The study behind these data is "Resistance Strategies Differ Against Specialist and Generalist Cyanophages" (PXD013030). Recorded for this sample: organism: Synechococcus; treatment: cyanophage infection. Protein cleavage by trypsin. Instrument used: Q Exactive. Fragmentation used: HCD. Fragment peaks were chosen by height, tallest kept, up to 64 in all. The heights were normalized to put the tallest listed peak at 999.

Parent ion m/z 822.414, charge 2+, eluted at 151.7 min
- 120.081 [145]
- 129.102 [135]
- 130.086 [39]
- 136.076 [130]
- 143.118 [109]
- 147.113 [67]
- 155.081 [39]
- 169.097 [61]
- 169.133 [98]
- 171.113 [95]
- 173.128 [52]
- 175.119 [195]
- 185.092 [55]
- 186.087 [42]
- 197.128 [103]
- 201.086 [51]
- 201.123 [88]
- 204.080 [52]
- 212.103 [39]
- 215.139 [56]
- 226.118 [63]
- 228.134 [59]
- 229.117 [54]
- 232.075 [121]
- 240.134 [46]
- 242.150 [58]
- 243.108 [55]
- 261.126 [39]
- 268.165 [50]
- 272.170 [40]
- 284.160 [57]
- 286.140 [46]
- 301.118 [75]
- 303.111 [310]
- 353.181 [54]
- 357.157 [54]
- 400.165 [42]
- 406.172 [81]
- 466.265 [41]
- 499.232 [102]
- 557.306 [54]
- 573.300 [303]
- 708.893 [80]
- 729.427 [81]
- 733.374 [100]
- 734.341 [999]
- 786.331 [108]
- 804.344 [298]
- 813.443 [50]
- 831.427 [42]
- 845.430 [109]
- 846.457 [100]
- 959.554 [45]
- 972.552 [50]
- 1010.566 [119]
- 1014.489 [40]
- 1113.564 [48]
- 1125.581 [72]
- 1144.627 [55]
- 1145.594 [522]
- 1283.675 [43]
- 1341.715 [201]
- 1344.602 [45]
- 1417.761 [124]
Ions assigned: 120.081 = imm(F), 175.119 = y1, 204.080 = a2, 232.075 = b2, 240.134 = int AAP, 268.165 = int APV, 303.111 = b3, 400.165 = b4, 499.232 = b5, 573.300 = y11++, 729.427 = y7, 1145.594 = y11, 1341.715 = y13
Interpretation: C(cam)AAPVPGFDGVVAVER
Estimated confidence: very likely
Elemental formula: C72H114N20O22S | Intensity explained: 32% | Bonds covered: 6 of 15 | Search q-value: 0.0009 | Observed mass: 1642.813 Da | Order not shown by the fragments: C1-A2, P6-D9, G10-E15